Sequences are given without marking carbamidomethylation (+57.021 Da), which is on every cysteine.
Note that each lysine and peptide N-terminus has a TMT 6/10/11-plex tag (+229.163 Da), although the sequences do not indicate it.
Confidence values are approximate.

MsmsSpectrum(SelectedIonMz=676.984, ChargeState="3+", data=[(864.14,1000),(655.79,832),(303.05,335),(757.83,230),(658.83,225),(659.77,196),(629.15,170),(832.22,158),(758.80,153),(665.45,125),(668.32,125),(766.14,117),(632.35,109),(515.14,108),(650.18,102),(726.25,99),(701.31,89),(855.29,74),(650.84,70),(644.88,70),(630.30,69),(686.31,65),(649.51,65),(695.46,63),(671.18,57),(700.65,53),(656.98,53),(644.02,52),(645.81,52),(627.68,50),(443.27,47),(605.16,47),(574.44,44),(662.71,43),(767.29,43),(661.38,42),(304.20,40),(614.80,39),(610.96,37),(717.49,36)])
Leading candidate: unassigned
Precursor neutral mass: 2027.930 Da

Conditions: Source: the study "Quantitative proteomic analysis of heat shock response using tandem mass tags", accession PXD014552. This one is from Saccharomyces cerevisiae. The sample: run type: fraction series; method: TMT 2-plex, multinotch SPS-MS3, Orbitrap Fusion; fraction: fraction 7. Fragments were measured at unit resolution, so match them within 0.5 m/z.